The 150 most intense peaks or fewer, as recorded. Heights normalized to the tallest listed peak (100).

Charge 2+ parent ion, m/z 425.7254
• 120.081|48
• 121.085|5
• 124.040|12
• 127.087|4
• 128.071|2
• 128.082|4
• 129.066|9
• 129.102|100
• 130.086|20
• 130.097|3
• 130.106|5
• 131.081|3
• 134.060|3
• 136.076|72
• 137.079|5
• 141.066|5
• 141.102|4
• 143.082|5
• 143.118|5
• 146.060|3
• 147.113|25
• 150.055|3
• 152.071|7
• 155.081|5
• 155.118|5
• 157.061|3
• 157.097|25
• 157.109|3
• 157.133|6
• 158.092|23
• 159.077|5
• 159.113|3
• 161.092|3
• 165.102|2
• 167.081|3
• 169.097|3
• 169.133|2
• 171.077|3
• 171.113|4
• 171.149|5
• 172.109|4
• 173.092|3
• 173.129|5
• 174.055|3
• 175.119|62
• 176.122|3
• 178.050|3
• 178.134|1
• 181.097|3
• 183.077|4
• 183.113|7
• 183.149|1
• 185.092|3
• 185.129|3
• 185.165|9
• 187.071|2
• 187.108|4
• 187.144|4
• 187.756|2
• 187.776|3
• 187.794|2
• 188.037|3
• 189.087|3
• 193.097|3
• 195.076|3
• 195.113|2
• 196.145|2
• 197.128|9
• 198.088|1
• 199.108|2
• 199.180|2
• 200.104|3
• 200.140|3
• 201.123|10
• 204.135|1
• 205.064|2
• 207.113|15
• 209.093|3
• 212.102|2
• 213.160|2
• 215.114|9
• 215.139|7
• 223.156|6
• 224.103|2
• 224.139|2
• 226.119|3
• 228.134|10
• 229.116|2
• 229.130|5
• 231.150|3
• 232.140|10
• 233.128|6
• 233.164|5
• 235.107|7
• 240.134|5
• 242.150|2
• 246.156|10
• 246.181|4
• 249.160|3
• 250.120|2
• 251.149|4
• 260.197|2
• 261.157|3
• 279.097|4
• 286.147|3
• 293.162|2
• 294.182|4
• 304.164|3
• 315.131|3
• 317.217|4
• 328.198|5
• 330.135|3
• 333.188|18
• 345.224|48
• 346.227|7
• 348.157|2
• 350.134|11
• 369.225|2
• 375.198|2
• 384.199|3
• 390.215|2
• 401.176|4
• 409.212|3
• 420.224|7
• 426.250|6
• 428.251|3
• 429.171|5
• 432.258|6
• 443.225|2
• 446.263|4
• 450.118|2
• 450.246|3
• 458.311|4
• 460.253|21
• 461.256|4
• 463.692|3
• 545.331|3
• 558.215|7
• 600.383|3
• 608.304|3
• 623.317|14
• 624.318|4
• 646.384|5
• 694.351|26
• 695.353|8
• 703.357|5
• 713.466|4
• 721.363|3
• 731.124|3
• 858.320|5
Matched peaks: a2 129.102, immonium Y 136.076, y1 175.119, y3 345.224, y6 694.351, b2 157.097, y1-NH3 158.092, y4 460.253, int(AY-CO) 207.113, y5 623.317, int(AYD) 350.134, b3 228.134, int(DL-CO) 201.123, y2 232.140, y2-NH3 215.114, y6 13C 695.353, int(AY) 235.107, y3 13C 346.227, y3-NH3 328.198, a2 13C 130.106, immonium Y 13C 137.079, int(VA-CO) 143.118, int(YD) 279.097, int(VA) 171.113, y5 13C 624.318, y4 13C 461.256, y1 13C 176.122, y1-H2O 157.109, a3 200.140, y4-NH3 443.225, int(DL) 229.116
Proposed sequence: GVAYDLGR
Probability correct: 0.99
Not ruled out: n/a
PTMs: none
Formula: C37H59N11O12
Monoisotopic mass: 849.4345 Da
Intensity explained: 49%
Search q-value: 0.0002
Source protein: Calcineurin-binding protein cabin-1 (CABIN1, Q9Y6J0)
Stretches of unproven order: G1-V2

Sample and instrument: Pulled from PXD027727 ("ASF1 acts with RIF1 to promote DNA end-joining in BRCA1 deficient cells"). The material is from Homo sapiens. Sample conditions: strain: HEK293T; material: cells; genotype: overexpression of SFB-tagged ASF1B; treatment: bait: SFB-ASF1B; extract: tandem affinity purification. Digest: trypsin. Spectra from Q Exactive HF, fragmentation method HCD.